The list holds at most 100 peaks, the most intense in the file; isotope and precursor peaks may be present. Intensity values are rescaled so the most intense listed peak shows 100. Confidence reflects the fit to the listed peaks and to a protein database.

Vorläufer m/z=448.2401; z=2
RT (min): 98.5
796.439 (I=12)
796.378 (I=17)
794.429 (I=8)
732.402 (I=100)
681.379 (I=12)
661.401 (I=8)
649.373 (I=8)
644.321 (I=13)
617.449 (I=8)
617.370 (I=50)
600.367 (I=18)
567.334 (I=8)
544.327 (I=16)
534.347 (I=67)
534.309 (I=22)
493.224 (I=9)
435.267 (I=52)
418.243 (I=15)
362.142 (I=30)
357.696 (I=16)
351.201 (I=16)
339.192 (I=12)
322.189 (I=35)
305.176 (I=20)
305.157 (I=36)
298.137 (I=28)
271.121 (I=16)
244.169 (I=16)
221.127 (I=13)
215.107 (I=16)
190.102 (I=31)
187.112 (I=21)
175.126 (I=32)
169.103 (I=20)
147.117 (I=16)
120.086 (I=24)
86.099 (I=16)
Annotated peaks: imm. L/I at 86.10; a(2) at 187.11; b(2) at 215.11; y(2)-NH3 at 305.16; y(2) at 322.19; b(3) at 362.14; y(3)-NH3 at 418.24; y(3) at 435.27; y(4) at 534.35; y(5) at 681.38
Suggested sequence: VDM[+15.9949]VIFR (prob. 98%)
Modifications: oxidation on M3; Theoretical neutral mass: 894.4633 Da; Error: +2.6 ppm; Matched intensity: 35%; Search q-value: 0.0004; Order not shown by the fragments: V1-D2, F6-R7

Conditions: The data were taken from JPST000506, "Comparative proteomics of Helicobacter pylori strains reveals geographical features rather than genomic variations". Conditions of this sample: organism: Helicobacter pylori. Peptides were produced with trypsin as the protease.